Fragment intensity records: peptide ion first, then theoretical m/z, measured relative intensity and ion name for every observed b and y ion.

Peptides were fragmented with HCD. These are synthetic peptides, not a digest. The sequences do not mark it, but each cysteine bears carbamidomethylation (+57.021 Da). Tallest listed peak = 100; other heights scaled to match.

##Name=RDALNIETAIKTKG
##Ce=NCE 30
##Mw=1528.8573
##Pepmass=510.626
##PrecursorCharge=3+
#m/z	intensità	assegnazione
204.134	4	y2
217.142	1	y4(2+)
228.632	1	b4(2+)
272.135	1	b2
273.684	2	y5(2+)
285.653	7	b5(2+)
305.182	8	y3
309.203	4	y6(2+)
342.195	7	b6(2+)
343.172	12	b3
359.727	16	y7(2+)
406.717	5	b7(2+)
424.248	5	y8(2+)
433.277	15	y4
456.257	21	b4
457.241	8	b8(2+)
480.790	4	y9(2+)
537.811	1	y10(2+)
546.361	18	y5
570.299	100	b5
617.398	17	y6
663.872	1	b12(2+)
683.383	39	b6
718.446	40	y7
812.426	16	b7
847.488	18	y8
913.474	2	b8
960.572	2	y9
984.511	3	b9
1097.595	1	b10
//

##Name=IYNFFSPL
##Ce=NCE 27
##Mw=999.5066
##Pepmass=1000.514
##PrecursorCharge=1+
#m/z	intensità	assegnazione
132.102	1	y1
229.155	60	y2
277.155	23	b2
316.187	31	y3
391.198	100	b3
463.255	3	y4
538.266	47	b4
610.324	2	y5
685.334	20	b5
724.366	1	y6
772.366	24	b6
869.419	3	b7
//

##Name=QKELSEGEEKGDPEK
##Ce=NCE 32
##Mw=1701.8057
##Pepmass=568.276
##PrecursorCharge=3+
#m/z	intensità	assegnazione
147.113	23	y1
257.161	2	b2
276.155	5	y2
337.179	6	y6(2+)
373.208	100	y3
386.203	2	b3
401.701	5	y7(2+)
466.222	2	y8(2+)
494.733	10	y9(2+)
545.257	12	y5
559.254	8	y10(2+)
602.770	22	y11(2+)
659.312	13	y12(2+)
665.810	6	b12(2+)
673.352	7	y6
723.833	32	y13(2+)
778.857	4	b14(2+)
787.881	4	y14(2+)
802.394	6	y7
988.458	6	y9
1030.469	2	b9
1117.501	2	y10
1204.533	3	y11
//